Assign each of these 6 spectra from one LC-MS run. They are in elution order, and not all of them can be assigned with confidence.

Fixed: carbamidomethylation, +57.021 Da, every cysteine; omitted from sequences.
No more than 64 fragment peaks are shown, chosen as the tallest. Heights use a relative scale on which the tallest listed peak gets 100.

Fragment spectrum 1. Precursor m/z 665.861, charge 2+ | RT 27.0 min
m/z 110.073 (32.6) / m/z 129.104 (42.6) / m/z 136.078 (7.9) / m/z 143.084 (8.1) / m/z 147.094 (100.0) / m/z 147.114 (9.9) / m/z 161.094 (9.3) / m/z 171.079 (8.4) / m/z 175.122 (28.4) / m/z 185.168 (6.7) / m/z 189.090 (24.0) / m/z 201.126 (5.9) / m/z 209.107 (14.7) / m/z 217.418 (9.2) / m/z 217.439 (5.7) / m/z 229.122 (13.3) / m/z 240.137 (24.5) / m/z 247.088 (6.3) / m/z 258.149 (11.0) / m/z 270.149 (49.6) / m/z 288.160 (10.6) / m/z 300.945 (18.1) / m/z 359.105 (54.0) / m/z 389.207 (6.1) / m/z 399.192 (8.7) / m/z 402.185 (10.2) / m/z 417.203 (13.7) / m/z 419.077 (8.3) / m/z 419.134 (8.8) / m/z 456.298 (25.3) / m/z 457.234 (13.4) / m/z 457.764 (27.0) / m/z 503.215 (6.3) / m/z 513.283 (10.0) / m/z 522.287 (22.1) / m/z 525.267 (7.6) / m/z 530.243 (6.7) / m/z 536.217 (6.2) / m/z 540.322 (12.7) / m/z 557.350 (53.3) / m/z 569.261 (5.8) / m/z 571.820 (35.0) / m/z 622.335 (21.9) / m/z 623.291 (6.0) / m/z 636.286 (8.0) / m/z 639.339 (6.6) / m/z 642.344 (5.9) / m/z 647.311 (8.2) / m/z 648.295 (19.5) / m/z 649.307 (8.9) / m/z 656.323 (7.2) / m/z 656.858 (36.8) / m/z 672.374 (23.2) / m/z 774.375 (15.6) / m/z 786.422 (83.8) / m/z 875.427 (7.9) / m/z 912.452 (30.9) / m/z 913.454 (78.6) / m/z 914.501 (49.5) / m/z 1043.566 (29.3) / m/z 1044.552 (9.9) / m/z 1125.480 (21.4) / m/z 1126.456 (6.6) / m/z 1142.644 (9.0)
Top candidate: STVEKNDTPAIR
Match probability: 0.99
Modified residues: none
Chemical formula: C55H95N17O21
Monoisotopic mass: 1329.6888 Da
Bond coverage: 8 of 11
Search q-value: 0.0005
Protein: Large ribosomal subunit protein uL30 (rpmD, A0A1D2L5G8)
Specificity: one end was not made by the enzyme
Peak labels:
161.094: a2
171.079: b2-H2O
175.122: y1
189.090: b2
201.126: TV internal
229.122: VE internal
240.137: EK-H2O internal
258.149: EK internal
270.149: b3-H2O
288.160: b3
389.207: a4
399.192: b4-H2O
417.203: b4
456.298: y4
457.764: y8 2+
513.283: y9-H2O 2+
522.287: y9 2+
540.322: y5-NH3
557.350: y5
571.820: y10 2+
656.858: prec-H2O 2+
672.374: y6
774.375: b7
786.422: y7
875.427: b8
1043.566: y9
1142.644: y10

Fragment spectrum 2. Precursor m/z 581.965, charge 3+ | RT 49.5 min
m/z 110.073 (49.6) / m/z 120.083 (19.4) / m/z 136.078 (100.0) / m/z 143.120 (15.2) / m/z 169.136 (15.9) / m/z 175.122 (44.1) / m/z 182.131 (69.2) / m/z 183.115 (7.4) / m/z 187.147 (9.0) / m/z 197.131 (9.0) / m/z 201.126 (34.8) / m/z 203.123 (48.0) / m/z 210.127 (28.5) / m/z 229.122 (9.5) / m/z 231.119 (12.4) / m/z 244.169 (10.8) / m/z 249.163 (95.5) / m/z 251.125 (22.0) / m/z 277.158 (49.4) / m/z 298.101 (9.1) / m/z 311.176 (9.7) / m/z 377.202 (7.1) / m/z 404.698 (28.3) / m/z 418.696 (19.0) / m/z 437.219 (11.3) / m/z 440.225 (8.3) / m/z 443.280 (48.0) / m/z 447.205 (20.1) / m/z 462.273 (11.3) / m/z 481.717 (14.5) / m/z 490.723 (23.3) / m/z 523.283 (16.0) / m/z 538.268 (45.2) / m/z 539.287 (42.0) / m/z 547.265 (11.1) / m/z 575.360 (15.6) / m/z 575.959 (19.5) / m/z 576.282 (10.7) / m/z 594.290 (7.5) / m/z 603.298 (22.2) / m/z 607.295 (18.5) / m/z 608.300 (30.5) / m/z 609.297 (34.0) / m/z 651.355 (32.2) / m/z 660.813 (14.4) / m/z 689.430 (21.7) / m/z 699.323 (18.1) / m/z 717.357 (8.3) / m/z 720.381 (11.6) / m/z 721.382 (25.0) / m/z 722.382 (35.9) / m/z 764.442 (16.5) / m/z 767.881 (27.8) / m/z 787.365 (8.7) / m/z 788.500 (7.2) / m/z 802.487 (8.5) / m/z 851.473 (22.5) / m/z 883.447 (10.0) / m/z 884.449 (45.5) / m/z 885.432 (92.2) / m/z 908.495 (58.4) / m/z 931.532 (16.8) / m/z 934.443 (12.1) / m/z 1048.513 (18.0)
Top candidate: QVT(-18.01)LDCHGSLLTFDR
Match probability: 0.50
Peak labels:
110.073: imm. H
120.083: imm. F
175.122: y1
210.127: b2-H2O
311.176: b3
418.696: b7 2+
437.219: y3
447.205: b8 2+
481.717: b9-H2O 2+
490.723: b9 2+
523.283: y9 2+
538.268: y4
539.287: b5
547.265: b10 2+
575.959: prec-H2O 3+
576.282: prec-NH3 3+
594.290: y10-H2O 2+
603.298: y10 2+
651.355: y5
660.813: y11 2+
699.323: b6
717.357: y12 2+
764.442: y6
851.473: y7
908.495: y8

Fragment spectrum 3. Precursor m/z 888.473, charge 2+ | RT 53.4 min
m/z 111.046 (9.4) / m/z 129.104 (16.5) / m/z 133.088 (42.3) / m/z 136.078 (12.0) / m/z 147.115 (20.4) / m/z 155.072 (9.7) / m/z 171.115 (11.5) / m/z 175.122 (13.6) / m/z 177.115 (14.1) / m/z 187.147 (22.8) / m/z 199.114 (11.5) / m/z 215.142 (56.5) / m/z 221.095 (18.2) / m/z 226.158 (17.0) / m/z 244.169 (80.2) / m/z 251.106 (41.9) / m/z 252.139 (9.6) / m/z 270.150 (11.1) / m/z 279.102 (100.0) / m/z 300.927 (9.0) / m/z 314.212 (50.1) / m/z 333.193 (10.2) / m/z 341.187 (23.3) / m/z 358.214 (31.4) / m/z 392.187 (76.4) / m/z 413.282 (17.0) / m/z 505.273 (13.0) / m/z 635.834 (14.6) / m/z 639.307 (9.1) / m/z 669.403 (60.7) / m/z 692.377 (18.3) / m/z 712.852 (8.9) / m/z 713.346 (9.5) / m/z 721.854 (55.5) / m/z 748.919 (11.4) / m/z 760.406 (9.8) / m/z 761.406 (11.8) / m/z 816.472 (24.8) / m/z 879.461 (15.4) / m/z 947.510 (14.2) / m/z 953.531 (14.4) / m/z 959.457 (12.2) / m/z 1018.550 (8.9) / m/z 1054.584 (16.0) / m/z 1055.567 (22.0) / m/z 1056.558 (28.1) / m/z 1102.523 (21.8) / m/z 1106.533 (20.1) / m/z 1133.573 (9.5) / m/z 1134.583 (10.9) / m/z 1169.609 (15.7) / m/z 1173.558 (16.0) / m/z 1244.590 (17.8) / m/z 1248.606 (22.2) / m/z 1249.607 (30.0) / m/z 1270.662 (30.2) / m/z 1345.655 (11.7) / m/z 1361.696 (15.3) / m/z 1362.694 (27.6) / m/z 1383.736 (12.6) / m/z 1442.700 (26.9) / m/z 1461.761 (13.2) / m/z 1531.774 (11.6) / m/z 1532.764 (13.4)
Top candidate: DYLLTDTHFPTINPK isolated at M+1
Match probability: 0.99
Modified residues: none
Chemical formula: C82H123N19O25
Monoisotopic mass: 1773.8938 Da
Bond coverage: 11 of 14
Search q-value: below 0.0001
Protein: Fructose-1,6-bisphosphatase class 3 (fbp, A0A2X0R7D9)
Peak labels:
129.104: y1-H2O
136.078: imm. Y
147.115: y1
187.147: LT-CO internal
215.142: LT internal
226.158: y2-H2O
244.169: y2
251.106: a2
279.102: b2
341.187: y3-NH3
358.214: y3
392.187: b3
505.273: b4
635.834: y11 2+
669.403: y6
692.377: y12 2+
748.919: y13 2+
816.472: y7
879.461: prec-NH3 2+
953.531: y8
959.457: b8
1054.584: y9
1106.533: b9
1169.609: y10
1270.662: y11
1383.736: y12
1531.774: b13
1532.764: b13 13C

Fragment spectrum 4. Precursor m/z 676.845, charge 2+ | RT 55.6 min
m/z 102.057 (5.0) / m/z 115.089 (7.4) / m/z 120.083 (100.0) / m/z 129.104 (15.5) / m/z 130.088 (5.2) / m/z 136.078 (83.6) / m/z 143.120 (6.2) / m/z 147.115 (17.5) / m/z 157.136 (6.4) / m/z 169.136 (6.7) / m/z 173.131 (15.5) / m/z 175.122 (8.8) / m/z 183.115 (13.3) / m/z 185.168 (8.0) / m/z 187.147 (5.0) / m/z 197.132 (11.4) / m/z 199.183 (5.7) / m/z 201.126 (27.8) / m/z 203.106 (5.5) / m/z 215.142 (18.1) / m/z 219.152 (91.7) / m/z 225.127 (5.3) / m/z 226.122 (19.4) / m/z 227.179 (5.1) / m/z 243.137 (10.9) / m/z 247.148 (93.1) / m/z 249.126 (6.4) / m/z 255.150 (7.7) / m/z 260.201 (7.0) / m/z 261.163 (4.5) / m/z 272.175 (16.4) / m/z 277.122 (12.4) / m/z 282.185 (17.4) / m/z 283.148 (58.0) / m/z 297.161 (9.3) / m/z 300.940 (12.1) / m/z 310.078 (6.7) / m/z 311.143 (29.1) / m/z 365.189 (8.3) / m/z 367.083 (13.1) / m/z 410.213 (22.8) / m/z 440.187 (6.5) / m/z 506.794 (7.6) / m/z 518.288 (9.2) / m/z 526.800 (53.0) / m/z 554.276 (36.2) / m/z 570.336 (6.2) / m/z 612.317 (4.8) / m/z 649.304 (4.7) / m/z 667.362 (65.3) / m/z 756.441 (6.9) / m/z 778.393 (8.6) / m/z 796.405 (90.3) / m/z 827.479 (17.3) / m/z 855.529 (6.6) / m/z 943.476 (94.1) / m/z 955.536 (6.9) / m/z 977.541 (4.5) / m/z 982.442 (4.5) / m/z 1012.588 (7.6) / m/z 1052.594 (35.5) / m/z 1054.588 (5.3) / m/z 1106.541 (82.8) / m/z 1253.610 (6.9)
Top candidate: VFYFELN(-17.03)GQPR
Match probability: 0.50
Other candidates: VFYFELNGQ(-17.03)PR (confidence 0.25)
Too few site-determining ions to place the modification firmly.
Peak labels for the first candidate:
102.057: imm. E
120.083: imm. F
136.078: imm. Y
175.122: y1
215.142: EL-CO internal
219.152: a2
225.127: EL-H2O internal
226.122: QP internal
243.137: EL internal
247.148: b2
249.126: FE-CO internal
255.150: y2-NH3
272.175: y2
277.122: FE internal
283.148: FY-CO internal
311.143: FY internal
410.213: b3
440.187: YFE internal
554.276: y5
667.362: y6
778.393: y7-H2O
796.405: y7
943.476: y8
1106.541: y9
1253.610: y10

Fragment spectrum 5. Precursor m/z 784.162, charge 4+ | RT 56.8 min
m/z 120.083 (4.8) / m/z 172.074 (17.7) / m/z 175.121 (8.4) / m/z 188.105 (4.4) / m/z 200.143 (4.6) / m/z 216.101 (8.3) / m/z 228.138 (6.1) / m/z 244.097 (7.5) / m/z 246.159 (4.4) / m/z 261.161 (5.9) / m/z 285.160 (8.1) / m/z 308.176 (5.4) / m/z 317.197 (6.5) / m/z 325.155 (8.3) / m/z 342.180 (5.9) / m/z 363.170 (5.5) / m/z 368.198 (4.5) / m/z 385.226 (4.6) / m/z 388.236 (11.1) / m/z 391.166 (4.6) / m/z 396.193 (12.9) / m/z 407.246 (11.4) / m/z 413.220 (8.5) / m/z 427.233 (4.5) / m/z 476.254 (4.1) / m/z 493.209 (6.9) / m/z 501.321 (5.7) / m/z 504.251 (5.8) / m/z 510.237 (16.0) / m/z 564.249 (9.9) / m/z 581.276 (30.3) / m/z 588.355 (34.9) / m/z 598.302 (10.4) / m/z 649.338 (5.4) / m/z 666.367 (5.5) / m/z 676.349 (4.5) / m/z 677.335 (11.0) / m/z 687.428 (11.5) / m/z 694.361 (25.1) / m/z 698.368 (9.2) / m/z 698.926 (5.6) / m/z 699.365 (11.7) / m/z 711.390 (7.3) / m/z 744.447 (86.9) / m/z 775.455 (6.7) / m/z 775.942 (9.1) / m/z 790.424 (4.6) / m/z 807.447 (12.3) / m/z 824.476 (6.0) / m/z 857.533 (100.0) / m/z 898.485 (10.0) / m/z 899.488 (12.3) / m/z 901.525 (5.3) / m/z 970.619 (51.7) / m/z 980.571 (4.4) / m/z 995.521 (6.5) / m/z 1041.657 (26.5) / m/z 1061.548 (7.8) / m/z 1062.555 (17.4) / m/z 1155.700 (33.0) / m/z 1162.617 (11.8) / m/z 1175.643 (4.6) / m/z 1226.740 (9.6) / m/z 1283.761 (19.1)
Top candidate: no peptide assigned

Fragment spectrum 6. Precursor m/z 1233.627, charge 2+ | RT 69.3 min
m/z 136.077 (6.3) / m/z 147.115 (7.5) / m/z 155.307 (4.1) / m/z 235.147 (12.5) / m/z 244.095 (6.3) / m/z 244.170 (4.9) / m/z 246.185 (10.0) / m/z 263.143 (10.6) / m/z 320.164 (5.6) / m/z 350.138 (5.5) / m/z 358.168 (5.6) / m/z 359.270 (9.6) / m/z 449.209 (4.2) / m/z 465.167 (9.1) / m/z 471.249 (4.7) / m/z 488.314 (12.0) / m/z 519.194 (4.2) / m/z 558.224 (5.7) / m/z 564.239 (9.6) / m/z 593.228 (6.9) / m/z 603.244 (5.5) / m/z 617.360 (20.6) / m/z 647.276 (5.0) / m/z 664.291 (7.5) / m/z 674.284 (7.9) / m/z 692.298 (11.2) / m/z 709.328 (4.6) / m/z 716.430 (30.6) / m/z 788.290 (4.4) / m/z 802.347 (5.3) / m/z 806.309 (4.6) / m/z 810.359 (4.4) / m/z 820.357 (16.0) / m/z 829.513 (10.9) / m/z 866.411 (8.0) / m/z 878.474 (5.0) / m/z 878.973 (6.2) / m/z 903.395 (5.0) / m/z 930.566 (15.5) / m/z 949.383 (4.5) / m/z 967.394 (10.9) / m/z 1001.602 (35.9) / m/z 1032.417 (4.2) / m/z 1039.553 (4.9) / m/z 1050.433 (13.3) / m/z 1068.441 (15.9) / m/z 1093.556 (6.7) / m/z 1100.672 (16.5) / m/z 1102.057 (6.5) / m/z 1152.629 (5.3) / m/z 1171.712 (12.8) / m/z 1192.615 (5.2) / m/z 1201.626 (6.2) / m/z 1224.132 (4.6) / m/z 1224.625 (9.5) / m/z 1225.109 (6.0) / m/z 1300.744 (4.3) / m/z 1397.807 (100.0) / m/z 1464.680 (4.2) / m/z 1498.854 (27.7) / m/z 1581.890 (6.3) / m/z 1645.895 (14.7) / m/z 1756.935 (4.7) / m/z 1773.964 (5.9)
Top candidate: VYGEDGAQM(+15.99)TPEAVATIVEELVK isolated at M+1
Match probability: 0.99
Modified residues: oxidation on M9
Chemical formula: C107H173N25O39S
Monoisotopic mass: 2464.2043 Da
Bond coverage: 20 of 22
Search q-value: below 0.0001
Peak labels:
136.077: imm. Y
147.115: y1
235.147: a2
244.095: DGA internal
246.185: y2
263.143: b2
320.164: b3
350.138: YGE internal
358.168: VEE internal
359.270: y3
449.209: b4
465.167: YGED internal
471.249: IVEE internal
488.314: y4
564.239: b5
603.244: b6-H2O
617.360: y5
674.284: b7-H2O
692.298: b7
716.430: y6
802.347: b8-H2O
820.357: b8
829.513: y7
878.474: y16-H2O 2+
878.973: y16-NH3 2+
903.395: b9-CH4SO
930.566: y8
949.383: b9-H2O
967.394: b9
1001.602: y9
1050.433: b10-H2O
1068.441: b10
1093.556: y21-NH3 2+
1100.672: y10
1102.057: y21 2+
1171.712: y11
1224.132: prec-H2O 2+
1224.625: prec-NH3 2+
1300.744: y12
1397.807: y13
1498.854: y14
1581.890: y15-CH4SO
1645.895: y15
1756.935: y16-NH3
1773.964: y16

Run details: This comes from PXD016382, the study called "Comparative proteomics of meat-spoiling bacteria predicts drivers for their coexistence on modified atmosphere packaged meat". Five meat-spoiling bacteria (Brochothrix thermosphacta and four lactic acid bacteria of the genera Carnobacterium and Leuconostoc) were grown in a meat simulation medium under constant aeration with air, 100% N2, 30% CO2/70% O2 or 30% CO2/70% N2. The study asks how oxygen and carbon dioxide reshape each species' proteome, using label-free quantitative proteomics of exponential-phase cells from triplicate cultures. Conditions of this sample: material: bacterial cells; medium: meat simulation medium; time: exponential growth phase. Digestion protease: trypsin. Instrument: Q Exactive HF-X, HCD.